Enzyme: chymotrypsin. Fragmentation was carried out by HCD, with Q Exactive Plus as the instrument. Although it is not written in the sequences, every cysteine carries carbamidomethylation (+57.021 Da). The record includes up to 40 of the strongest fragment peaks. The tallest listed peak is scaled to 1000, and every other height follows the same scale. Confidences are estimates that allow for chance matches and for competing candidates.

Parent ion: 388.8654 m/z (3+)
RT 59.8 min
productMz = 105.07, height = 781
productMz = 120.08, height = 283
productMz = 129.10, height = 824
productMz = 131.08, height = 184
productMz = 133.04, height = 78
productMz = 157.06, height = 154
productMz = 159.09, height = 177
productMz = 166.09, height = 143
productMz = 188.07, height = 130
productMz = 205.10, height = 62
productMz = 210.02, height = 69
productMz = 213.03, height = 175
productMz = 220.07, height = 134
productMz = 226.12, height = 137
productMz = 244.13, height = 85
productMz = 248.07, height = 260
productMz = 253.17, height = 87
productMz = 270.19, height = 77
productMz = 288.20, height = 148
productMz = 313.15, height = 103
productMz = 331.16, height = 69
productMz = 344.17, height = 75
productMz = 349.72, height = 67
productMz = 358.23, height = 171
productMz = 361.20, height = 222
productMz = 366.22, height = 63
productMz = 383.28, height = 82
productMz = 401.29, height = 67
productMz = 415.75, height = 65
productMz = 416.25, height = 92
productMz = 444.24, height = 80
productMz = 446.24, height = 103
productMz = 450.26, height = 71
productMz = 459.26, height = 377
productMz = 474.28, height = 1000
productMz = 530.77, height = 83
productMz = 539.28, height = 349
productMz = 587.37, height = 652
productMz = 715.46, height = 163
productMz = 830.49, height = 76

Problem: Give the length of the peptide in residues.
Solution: The peptide has 9 residues.

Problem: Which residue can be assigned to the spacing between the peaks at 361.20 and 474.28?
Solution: That is a gap of 113.08, so it matches leucine or isoleucine (L/I) (residue mass 113.08).

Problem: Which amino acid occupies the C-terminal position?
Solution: W, that is, tryptophan.

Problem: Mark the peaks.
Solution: {"y1": 205.10, "y2": 361.20, "y3": 474.28, "y4": 587.37, "y5": 715.46, "y5^2": 358.23, "y6": 830.49, "y6^2": 415.75, "y7^2": 459.26, "y8^2": 539.28, "b2": 248.07, "y2-NH3": 344.17, "y5-NH3^2": 349.72, "y7-H2O^2": 450.26, "y8-NH3^2": 530.77, "a2": 220.07, "internal DK": 244.13, "internal LR": 270.19, "internal SDK-H2O": 313.15, "internal SDK": 331.16, "internal ILR": 383.28, "internal SDKI": 444.24, "C(cam) immonium": 133.04, "W immonium": 159.09}

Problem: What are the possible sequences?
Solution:
  SCSDKILRW - near certain

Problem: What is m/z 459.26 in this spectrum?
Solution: The ion y7^2 accounts for m/z 459.26: the last 7 residues (SDKILRW), charge 2+.

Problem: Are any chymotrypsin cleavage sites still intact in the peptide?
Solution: 1, namely after L7.